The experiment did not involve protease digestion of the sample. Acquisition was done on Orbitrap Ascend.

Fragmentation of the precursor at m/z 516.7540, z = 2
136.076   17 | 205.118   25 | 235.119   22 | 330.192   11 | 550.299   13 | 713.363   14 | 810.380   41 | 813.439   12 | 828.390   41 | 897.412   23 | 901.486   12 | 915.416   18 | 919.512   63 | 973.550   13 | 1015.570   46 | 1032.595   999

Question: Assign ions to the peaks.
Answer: {"205.118": "y(2) +SV", "235.119": "b(2) +HP", "550.299": "b(5) +ITT", "713.363": "b(6) +Y", "828.390": "b(7) +D", "915.416": "b(8) +S", "330.192": "b(3)-H2O", "810.380": "b(7)-H2O", "897.412": "b(8)-H2O", "136.076": "immonium Y"}

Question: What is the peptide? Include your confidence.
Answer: HPITTYDSV
Certainty: 0.99
Not ruled out: none